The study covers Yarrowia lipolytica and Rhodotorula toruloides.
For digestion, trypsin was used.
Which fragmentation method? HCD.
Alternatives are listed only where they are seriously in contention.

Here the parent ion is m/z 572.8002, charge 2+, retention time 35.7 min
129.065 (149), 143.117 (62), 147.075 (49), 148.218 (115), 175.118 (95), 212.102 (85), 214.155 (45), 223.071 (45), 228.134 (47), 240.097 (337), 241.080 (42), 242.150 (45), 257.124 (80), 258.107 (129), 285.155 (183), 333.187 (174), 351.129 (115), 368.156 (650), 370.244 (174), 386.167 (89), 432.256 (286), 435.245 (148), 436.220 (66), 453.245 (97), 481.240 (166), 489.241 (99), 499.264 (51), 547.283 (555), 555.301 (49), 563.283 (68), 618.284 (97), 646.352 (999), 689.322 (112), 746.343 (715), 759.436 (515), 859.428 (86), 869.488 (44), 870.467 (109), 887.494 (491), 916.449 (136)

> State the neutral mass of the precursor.
The neutral mass is 1143.586 Da, from (m/z − 1.00728) × 2.

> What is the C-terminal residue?
R = arginine.

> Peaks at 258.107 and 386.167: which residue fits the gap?
For a gap of 128.060, the match is glutamine (Q), with residue mass 128.059.

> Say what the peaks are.
175.118 → y1 +R
333.187 → y3 +SA
432.256 → y4 +V
547.283 → y5 +D
646.352 → y6 +V
759.436 → y7 +I
887.494 → y8 +Q
258.107 → b2 +EQ
386.167 → b3 +Q
869.488 → y8-H2O
870.467 → y8-NH3
435.245 → y8-H2O²⁺
240.097 → b2-H2O
241.080 → b2-NH3
368.156 → b3-H2O
481.240 → b4-H2O
214.155 → int(QI-CO)
242.150 → int(QI)
257.124 → int(QQ)

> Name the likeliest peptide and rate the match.
  EQQIVDVSAR [0.99]